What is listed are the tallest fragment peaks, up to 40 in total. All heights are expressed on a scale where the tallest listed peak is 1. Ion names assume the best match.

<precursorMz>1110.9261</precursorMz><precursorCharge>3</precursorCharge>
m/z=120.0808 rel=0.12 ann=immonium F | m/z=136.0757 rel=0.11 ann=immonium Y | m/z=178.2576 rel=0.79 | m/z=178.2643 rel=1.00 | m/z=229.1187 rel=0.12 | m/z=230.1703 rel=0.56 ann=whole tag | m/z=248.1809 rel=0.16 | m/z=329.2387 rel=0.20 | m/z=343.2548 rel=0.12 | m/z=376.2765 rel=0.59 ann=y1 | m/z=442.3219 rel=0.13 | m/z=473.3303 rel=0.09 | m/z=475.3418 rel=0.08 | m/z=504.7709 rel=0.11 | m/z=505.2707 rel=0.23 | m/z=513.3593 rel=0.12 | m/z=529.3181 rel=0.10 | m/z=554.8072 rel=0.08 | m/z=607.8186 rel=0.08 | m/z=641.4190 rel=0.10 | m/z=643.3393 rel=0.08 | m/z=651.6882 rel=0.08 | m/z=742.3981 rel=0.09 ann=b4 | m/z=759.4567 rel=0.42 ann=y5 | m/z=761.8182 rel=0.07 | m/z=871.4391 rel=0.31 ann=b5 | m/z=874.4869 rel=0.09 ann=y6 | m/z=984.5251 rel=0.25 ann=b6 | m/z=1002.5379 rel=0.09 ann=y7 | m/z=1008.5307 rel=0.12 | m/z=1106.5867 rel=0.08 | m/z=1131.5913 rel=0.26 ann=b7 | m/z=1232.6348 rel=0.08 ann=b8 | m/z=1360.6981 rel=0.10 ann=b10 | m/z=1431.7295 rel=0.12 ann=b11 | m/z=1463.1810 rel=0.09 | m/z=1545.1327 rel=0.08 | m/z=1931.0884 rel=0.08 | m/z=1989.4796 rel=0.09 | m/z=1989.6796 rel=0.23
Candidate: (+229.16)-TTYFEIFTAGAGTGEVEVIIQDPTGQK(+229.16)
Match confidence: 0.90
Modified residues: a TMT 6/10/11-plex tag on the N-terminus and a TMT 6/10/11-plex tag on K27
Calculated mass: 3329.7437 Da
Precursor error: +3.8 ppm
Share of listed intensity explained: 42%
Cleavages seen: 11 of 26
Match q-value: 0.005
Neutral mass: 3329.756 Da

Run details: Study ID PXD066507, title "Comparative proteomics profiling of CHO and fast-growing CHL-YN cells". Taxon: Cricetulus griseus. Experimental condition: tmt channels: CHO-K1-IgG cells, CHL-YN-IgG cells, lung tissue (triplicates); fraction: 12. The peptides result from digestion with trypsin. Acquisition details: instrument Orbitrap Fusion Lumos, fragmentation HCD.